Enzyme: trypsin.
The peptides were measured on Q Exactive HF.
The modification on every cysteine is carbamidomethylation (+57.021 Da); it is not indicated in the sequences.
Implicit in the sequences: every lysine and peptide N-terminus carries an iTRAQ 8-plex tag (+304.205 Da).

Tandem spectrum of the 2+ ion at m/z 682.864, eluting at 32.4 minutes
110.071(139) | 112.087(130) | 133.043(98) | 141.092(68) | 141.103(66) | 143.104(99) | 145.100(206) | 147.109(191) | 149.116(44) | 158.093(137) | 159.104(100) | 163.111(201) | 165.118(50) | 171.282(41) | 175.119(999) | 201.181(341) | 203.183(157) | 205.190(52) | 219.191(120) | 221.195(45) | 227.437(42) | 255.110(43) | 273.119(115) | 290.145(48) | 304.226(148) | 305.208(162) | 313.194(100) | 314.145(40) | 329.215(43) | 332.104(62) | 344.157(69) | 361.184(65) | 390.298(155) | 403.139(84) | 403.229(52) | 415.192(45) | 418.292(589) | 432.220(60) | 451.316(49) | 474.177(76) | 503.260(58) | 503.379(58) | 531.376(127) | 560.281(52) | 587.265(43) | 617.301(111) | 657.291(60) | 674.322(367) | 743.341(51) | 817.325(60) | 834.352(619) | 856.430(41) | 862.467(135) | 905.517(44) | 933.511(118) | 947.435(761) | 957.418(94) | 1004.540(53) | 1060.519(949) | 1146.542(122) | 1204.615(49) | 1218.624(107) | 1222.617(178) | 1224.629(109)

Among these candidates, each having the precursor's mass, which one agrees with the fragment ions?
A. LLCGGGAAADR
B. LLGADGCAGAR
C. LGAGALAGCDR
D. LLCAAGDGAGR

A (LLCGGGAAADR). Tally of matched b and y ions: 15 for A, 5 for B, 4 for C and 6 for D.

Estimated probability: 99%
Peak assignments: [(112.087, "R-NH3 immonium"), (133.043, "C(cam) immonium"), (158.093, "y1-NH3"), (175.119, "y1"), (273.119, "y2-NH3"), (290.145, "y2"), (332.104, "int CGGG"), (344.157, "y3-NH3"), (361.184, "y3"), (390.298, "a1"), (415.192, "y4-NH3"), (418.292, "b1"), (432.220, "y4"), (503.260, "y5"), (503.379, "a2"), (531.376, "b2"), (560.281, "y6"), (617.301, "y7"), (657.291, "y8-NH3"), (674.322, "y8"), (817.325, "y9-NH3"), (834.352, "y9"), (862.467, "b6"), (905.517, "a7"), (933.511, "b7"), (947.435, "y10"), (1004.540, "b8")]